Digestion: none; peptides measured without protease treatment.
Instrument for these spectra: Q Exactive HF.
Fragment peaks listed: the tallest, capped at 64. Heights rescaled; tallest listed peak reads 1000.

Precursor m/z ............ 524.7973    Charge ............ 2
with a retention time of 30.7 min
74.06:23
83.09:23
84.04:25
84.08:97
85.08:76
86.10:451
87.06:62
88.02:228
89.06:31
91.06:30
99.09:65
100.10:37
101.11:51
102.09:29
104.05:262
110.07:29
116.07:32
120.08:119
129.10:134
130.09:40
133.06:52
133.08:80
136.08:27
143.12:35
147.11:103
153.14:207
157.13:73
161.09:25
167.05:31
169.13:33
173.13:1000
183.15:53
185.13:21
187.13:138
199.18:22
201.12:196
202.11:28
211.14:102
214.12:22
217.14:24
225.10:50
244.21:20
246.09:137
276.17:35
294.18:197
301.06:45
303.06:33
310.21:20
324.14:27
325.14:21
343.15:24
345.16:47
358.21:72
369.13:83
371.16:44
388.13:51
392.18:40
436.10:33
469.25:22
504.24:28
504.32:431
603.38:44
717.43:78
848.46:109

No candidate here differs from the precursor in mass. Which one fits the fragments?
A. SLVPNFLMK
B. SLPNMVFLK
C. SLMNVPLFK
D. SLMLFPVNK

C - SLMNVPLFK.

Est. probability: 99%
Ion assignments: imm. K-NH3 (84.08), imm. L/I (86.10), imm. N (87.06), imm. K (101.11), imm. M (104.05), imm. F (120.08), y1-H2O (129.10), y1-NH3 (130.09), y1 (147.11), a2 (173.13), int(PL-CO) (183.15), b2 (201.12), int(PL) (211.14), int(NV) (214.12), int(MN) (246.09), y2-H2O (276.17), y2 (294.18), int(VPL) (310.21), int(MNV) (345.16), int(PLF) (358.21), y4 (504.32), y5 (603.38), y6 (717.43), y7 (848.46)